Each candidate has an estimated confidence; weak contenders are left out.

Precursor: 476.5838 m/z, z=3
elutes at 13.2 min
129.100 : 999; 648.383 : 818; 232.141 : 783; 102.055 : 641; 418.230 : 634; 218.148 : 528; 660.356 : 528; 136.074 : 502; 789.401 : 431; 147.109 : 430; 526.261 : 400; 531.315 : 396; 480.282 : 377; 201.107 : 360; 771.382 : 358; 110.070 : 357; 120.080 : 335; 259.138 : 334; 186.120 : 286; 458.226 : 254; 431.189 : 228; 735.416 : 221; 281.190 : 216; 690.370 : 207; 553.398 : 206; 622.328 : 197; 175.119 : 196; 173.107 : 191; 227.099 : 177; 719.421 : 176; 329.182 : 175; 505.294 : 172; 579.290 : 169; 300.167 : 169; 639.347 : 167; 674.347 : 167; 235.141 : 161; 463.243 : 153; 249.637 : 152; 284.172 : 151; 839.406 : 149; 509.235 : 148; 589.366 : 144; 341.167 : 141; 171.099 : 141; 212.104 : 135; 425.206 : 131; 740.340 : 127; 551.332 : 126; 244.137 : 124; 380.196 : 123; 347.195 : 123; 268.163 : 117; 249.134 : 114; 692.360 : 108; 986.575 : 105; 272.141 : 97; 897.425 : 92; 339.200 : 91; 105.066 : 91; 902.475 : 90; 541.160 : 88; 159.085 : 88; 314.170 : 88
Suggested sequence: GKNPEIEEIAEAK - very high, 99%
Molecular formula: C61H102N16O23
Precursor error: -0.6 ppm
Matched intensity: 37%
Backbone bonds with an ion: 9 of 12
Measured neutral mass: 1426.730 Da
Residues whose order the peaks leave open: G1-K2, P4-E5, A12-K13
What each peak is: 102.055 is immonium E, 418.230 is y4, 218.148 is y2, 660.356 is y6, 789.401 is y7, 526.261 is b5, 531.315 is y5, 201.107 is y4-NH3^2+, 771.382 is y7-H2O, 186.120 is b2, 622.328 is b6-NH3, 329.182 is y3-H2O, 300.167 is b3, 639.347 is b6, 509.235 is b5-NH3, 380.196 is b4-NH3, 347.195 is y3, 897.425 is b8, 902.475 is y8, 314.170 is int(EIA)

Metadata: The proteins were cleaved with trypsin.